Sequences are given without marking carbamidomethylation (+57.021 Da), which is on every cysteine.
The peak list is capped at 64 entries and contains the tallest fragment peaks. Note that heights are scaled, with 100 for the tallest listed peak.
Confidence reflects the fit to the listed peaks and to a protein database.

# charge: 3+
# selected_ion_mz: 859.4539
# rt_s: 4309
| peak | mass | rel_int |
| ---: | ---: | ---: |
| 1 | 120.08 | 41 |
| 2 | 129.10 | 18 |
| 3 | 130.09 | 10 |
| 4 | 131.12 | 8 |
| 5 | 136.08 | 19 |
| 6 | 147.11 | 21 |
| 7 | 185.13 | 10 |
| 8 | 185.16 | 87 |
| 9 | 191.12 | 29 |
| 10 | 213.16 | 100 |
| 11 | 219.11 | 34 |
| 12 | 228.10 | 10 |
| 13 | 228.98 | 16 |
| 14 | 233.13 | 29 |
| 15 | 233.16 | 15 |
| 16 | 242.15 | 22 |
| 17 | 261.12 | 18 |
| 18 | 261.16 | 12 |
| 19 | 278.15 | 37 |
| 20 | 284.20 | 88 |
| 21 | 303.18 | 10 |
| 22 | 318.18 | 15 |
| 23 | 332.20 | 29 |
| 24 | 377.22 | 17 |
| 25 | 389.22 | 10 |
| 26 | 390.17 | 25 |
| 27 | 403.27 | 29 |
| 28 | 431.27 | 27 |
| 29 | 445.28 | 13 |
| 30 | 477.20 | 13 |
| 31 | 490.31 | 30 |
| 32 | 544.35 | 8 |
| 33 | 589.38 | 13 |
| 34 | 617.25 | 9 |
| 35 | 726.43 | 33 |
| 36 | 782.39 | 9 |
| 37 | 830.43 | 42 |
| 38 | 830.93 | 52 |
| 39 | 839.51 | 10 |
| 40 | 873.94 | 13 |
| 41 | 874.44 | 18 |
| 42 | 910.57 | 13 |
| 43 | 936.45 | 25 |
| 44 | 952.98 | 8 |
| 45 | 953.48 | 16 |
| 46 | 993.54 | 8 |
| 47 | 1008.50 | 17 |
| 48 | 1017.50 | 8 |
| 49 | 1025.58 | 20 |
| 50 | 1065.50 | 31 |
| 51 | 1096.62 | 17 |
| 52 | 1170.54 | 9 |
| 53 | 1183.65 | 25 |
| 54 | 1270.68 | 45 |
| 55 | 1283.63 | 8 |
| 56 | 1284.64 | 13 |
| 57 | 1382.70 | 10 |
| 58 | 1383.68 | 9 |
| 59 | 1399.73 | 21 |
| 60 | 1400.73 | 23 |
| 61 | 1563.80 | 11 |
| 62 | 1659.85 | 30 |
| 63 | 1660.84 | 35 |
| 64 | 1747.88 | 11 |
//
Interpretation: LVAFLQGTSPYESSADAIHVLVMK
Reliability: 0.99
Could also be: -
Mods: none
Chemical formula: C117H186N28O35S
Theoretical neutral mass: 2575.3356 Da
Explained intensity: 81%
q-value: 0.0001
Measured neutral mass: 2575.340 Da
Residues whose order the peaks leave open: L1-V2, G7-T8, P10-Y11, D16-A17
Fragment annotation:
- 120.08: Imm-F
- 129.10: y(1)-H2O
- 130.09: y(1)-NH3
- 136.08: Imm-Y
- 147.11: y(1)
- 185.16: a(2)
- 191.12: int AF-CO
- 213.16: b(2)
- 219.11: int AF
- 233.16: int FL-CO
- 242.15: int LQ
- 261.12: y(2)-NH3
- 261.16: int FL
- 278.15: y(2)
- 284.20: b(3)
- 318.18: int VAF
- 332.20: int AFL
- 377.22: y(3)
- 390.17: int PYE
- 403.27: a(4)
- 431.27: b(4)
- 477.20: int SPYE
- 490.31: y(4)
- 544.35: b(5)
- 589.38: y(5)
- 726.43: y(6)
- 830.43: y(15)^2+
- 830.93: y(15)^2+ iso1
- 839.51: y(7)
- 873.94: y(16)^2+
- 874.44: y(16)^2+ iso1
- 952.98: y(18)^2+
- 953.48: y(18)^2+ iso1
- 1008.50: y(19)-NH3^2+
- 1025.58: y(9)
- 1096.62: y(10)
- 1183.65: y(11)
- 1270.68: y(12)
- 1382.70: y(13)-NH3
- 1399.73: y(13)
- 1400.73: y(13) iso1
- 1659.85: y(15)
- 1660.84: y(15) iso1

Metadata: Protease for the digest: trypsin. For these measurements the instrument was Orbitrap Exploris 480 and fragmentation was done by HCD.